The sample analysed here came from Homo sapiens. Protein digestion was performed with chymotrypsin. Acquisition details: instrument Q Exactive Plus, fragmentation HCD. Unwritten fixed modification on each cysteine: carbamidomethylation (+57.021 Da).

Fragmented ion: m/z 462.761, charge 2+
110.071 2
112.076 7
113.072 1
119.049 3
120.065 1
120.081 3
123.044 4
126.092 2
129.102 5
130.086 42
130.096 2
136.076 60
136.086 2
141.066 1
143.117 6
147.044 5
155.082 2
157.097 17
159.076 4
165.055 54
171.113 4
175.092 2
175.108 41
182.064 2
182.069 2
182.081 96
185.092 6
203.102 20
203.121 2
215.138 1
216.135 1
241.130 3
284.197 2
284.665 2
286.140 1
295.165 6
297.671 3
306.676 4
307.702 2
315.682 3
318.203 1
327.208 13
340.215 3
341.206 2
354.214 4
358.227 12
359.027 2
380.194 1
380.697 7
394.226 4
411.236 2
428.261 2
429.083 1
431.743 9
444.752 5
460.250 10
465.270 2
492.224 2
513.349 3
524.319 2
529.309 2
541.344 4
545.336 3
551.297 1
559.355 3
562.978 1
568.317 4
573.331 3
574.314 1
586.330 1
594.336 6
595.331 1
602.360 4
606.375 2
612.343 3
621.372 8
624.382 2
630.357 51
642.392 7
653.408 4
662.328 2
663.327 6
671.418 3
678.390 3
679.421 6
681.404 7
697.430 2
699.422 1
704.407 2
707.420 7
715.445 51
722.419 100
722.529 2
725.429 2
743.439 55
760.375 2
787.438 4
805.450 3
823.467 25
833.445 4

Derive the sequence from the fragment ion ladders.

Precursor: m/z 462.761; charge: 2+; neutral mass: 923.507 Da.

y series, read from the C-terminus, beginning at water plus a proton (19.018):
y1 182.081: +163.063 = Y
y2 295.165: +113.084 = L/I
y4 465.270: +170.105 = perhaps A + V, or G + L/I (order unknown)
y5 621.372: +156.102 = R
y6 722.419: +101.047 = T
y7 823.467: +101.048 = T
What remains between the final y ion and the whole peptide (MH+)? 101.05 = T

The b ladder begins at 1.007 (a proton) and is read from the N-terminus:
b2 203.102: +202.095 = perhaps A + M, or T + T (order unknown)
b4 460.250: +257.148 = perhaps E + K, or R + T (order unknown)
b5 573.331: +113.081 = L/I
b6 630.357: +57.026 = G
b7 743.439: +113.082 = L/I
Taking water and the last b ion from MH+ leaves 163.07 = Y

The spectrum matches TTTRLGIY, whose calculated mass is 923.508 Da. The masses do not tell L from I, so that choice is not read from the ladders.

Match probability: 0.99
Marked peaks:
  136.076 immonium Y
  143.117 internal LG-CO
  171.113 internal LG
  175.108 a2
  182.081 y1
  185.092 b2-H2O
  203.102 b2
  284.197 internal LGI
  286.140 b3-H2O
  295.165 y2
  306.676 b6-H2O 2+
  315.682 b6 2+
  428.261 internal TRLG
  460.250 b4
  465.270 y4
  545.336 a5
  573.331 b5
  602.360 a6
  612.343 b6-H2O
  621.372 y5
  630.357 b6
  704.407 y6-H2O
  715.445 a7
  722.419 y6
  725.429 b7-H2O
  743.439 b7
  805.450 y7-H2O
  823.467 y7